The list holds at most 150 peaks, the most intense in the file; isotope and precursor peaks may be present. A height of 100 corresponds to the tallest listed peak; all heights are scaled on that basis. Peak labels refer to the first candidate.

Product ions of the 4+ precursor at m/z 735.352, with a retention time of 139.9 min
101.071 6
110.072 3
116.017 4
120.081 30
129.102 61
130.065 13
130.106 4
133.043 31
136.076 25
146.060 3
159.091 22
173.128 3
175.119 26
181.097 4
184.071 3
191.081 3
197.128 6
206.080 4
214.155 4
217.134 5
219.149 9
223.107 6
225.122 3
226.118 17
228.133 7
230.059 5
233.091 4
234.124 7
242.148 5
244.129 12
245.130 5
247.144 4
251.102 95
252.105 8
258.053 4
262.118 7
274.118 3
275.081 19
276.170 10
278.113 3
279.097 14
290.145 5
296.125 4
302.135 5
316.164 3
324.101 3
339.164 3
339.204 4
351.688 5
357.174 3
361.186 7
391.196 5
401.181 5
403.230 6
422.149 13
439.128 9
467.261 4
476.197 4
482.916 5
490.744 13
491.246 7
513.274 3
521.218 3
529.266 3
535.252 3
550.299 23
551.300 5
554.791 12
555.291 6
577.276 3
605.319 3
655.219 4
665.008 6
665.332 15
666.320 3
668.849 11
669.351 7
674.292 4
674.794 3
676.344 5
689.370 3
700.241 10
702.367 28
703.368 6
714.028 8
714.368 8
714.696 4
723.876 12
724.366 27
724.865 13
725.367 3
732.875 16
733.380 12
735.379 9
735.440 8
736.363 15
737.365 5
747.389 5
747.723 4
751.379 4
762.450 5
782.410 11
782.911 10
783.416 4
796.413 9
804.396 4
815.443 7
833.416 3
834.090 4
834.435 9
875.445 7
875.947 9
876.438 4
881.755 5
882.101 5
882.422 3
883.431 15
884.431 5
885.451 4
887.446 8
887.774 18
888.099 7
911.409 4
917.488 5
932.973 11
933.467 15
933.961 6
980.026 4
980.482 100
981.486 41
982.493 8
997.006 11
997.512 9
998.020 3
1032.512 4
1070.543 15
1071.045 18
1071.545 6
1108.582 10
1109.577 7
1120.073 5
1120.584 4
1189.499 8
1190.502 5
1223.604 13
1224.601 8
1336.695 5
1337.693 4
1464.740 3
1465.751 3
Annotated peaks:
mz,ion
101.071,immonium Q
120.081,immonium F
133.043,immonium C(cam)
136.076,immonium Y
159.091,immonium W
175.119,y1
214.155,int(QL-CO)
217.134,int(PF-CO)
219.149,int(FV-CO)
228.133,int(VQ)
234.124,int(NF-CO)
242.148,int(QL)
244.129,int(KD)
245.130,int(PF)
247.144,int(FV)
251.102,a2
252.105,a2 M+1
262.118,int(NF)
275.081,int(C(+57.02)N)
276.170,int(FK)
279.097,b2
290.145,y2
316.164,int(PFA)
324.101,int(YC(+57.02))
357.174,int(QLD)
361.186,int(NFV)
391.196,int(FKD)
401.181,int(DWV)
403.230,y3
422.149,int(C(+57.02)NF)
439.128,b3
490.744,y8++
491.246,y8++ M+1
521.218,int(C(+57.02)NFV)
550.299,y4
551.300,y4 M+1
554.791,y9++
555.291,y9++ M+1
577.276,int(FKDW)
665.008,y16+++
665.332,y5
668.849,y11++
669.351,y11++ M+1
700.241,b5
714.028,y17+++
714.368,y17+++ M+1
714.696,y17+++ M+2
723.876,y12-H2O++
724.366,y12-NH3++
724.865,y12-NH3++ M+1
725.367,y12-NH3++ M+2
732.875,y12++
733.380,y12++ M+1
782.410,y13++
782.911,y13++ M+1
783.416,y13++ M+2
834.090,y20+++
875.445,y14++
875.947,y14++ M+1
883.431,y7
884.431,y7 M+1
887.446,y21+++
887.774,y21+++ M+1
932.973,y15++
933.467,y15++ M+1
933.961,y15++ M+2
980.482,y8
981.486,y8 M+1
982.493,y8 M+2
997.006,y16++
997.512,y16++ M+1
998.020,y16++ M+2
1070.543,y17++
1071.045,y17++ M+1
1071.545,y17++ M+2
1108.582,y9
1109.577,y9 M+1
1120.073,y18++
1120.584,y18++ M+1
1189.499,b9
1190.502,b9 M+1
1223.604,y10
1224.601,y10 M+1
1336.695,y11
1337.693,y11 M+1
1464.740,y12
1465.751,y12 M+1
Likeliest peptide: DYC(+57.02)NFVFKDWVQLDKPFADFIDR
Match confidence: 99%
Mods: carbamidomethylation on C3
Calculated monoisotopic mass: 2937.3796 Da
Intensity explained: 73%
From protein: Phospholipase D1 (Pld1, Q9Z280)
Organism: Mus musculus
Measured neutral mass: 2937.379 Da
Order taken from the database: D1-Y2, N4-F5, F17-A18

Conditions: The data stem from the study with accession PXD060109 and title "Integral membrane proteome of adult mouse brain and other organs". The biological material was derived from Mus musculus. Sample conditions: genotype: wild type; material: intestine; extract: integral membrane fraction (carbonate-extracted); time: adult. The enzyme used for digestion was trypsin.